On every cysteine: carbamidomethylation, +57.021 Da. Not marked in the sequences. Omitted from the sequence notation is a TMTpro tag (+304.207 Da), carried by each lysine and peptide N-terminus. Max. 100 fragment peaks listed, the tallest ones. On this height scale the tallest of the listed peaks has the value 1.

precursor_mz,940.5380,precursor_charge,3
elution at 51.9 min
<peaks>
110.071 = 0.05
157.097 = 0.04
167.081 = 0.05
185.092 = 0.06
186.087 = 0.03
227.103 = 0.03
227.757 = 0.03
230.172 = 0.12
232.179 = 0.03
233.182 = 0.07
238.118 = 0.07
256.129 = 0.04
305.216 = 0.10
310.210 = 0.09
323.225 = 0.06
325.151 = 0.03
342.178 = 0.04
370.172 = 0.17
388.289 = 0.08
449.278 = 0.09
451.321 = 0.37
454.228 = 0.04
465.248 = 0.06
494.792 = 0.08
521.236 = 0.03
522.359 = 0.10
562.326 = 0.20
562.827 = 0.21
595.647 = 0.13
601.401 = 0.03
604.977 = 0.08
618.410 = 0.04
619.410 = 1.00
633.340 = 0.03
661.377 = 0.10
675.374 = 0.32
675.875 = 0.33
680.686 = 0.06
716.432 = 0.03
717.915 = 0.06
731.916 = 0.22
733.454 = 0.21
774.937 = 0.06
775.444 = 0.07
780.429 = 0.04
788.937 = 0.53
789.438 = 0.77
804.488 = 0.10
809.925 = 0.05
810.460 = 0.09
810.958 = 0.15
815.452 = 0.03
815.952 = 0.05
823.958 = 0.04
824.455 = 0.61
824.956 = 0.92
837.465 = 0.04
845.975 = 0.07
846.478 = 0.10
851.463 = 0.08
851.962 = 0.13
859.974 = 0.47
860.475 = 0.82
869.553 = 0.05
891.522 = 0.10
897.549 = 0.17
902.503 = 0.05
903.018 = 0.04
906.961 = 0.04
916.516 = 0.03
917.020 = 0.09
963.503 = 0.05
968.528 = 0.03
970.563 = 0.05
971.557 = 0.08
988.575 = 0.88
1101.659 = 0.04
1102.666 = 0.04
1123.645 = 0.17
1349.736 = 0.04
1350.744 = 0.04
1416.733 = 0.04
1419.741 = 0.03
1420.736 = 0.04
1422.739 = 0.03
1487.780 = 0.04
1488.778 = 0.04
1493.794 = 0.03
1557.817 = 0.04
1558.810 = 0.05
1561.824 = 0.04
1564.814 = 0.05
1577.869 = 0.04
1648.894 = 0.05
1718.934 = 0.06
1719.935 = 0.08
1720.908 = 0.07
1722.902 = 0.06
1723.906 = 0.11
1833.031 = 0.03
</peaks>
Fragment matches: 619.41 y3 | 824.96 b9 2+ 13C | 988.58 y7 | 860.48 b10 2+ 13C | 789.44 b8 2+ 13C | 824.46 b9 2+ | 788.94 b8 2+ | 859.97 b10 2+ | 451.32 y1 | 675.88 b6 2+ 13C | 675.37 b6 2+ | 731.92 b7 2+ | 733.45 y4 | 562.83 b4 2+ 13C | 562.33 b4 2+ | 897.55 b2 | 370.17 int PSAN | 1123.65 b4 | 851.96 b10-NH3 2+ 13C | 804.49 y5 | 305.22 intact tag | 891.52 y6 | 522.36 y2 | 449.28 b2 2+ | 310.21 y3 2+ | 494.79 y7 2+ | 1719.94 b10 13C | 971.56 y7-NH3 | 851.46 b10-NH3 2+ | 238.12 int PSA-H2O | 185.09 int PS | 465.25 b1 | 1718.93 b10 | 970.56 y7-H2O | 869.55 a2 | 815.95 b9-H2O 2+ 13C | 167.08 int PS-H2O | 256.13 int PSA | 157.10 int PS-CO | 1102.67 y8 13C | 1350.74 b6 13C | 1349.74 b6 | 454.23 int PELN | 1101.66 y8 | 780.43 b8-NH3 2+ | 815.45 b9-H2O 2+ | 227.10 int PE | 716.43 y4-NH3 | 916.52 b11 2+ | 601.40 y3-H2O | 186.09 int NA
Ranking:
#1 CKPEPELNAAIPSANPAK [99%]
Calculated monoisotopic mass: 2818.5833 Da; Precursor error: +3.1 ppm; Share of listed intensity explained: 79%; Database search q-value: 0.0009; Protein: Programmed cell death 6-interacting protein (PDCD6IP, Q8WUM4); Measured neutral mass: 2818.592 Da; Cleavage: one end was not made by the enzyme; Order not shown by the fragments: P3-E4, P5-E6

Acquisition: The sample originates from Homo sapiens. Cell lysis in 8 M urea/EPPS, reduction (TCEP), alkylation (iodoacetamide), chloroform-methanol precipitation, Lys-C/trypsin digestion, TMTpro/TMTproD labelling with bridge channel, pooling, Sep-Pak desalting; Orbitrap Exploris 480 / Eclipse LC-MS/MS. Sample details: material: cells. Proteolysis: trypsin. Fragmentation technique: HCD.